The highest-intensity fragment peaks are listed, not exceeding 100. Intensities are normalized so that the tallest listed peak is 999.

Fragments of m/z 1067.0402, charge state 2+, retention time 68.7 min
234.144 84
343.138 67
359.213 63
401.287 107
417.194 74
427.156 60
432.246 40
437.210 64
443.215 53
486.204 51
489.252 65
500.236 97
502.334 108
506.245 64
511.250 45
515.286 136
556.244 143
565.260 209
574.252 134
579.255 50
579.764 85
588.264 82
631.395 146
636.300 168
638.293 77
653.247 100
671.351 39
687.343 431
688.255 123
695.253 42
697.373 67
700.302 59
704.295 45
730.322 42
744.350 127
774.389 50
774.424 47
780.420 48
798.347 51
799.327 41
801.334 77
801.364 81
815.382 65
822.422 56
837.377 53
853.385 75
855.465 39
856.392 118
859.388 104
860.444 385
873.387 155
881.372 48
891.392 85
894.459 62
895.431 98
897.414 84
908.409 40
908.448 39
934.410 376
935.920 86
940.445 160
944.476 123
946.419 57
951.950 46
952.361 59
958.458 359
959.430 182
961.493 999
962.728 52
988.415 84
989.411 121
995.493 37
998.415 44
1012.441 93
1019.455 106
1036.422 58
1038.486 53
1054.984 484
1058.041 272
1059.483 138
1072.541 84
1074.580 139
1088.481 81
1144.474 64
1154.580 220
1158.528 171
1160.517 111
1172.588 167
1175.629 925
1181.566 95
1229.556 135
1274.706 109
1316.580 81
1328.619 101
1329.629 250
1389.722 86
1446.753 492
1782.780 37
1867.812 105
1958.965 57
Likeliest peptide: MLVDDIGDVTITN(deam)DGATILR
Certainty: 0.70
Precursor neutral mass: 2132.066 Da
Assignments: 401.287 [y3], 443.215 [internal LVDD], 502.334 [y4], 556.244 [b5-H2O], 574.252 [b5], 687.343 [b6], 744.350 [b7], 780.420 [y15++], 859.388 [b8], 860.444 [y8], 895.431 [y17++], 940.445 [b9-H2O], 944.476 [y9-NH3], 958.458 [b9], 961.493 [y9], 1058.041 [prec-H2O++], 1074.580 [y10], 1154.580 [b11-H2O], 1172.588 [b11], 1175.629 [y11], 1274.706 [y12], 1389.722 [y13], 1446.753 [y14], 1958.965 [b19]

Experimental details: Sample species: Arabidopsis thaliana. Recorded for this sample: extract: IgG bead affinity purification, in-gel tryptic digest. Proteins were proteolysed with trypsin. The peptides were measured on maXis.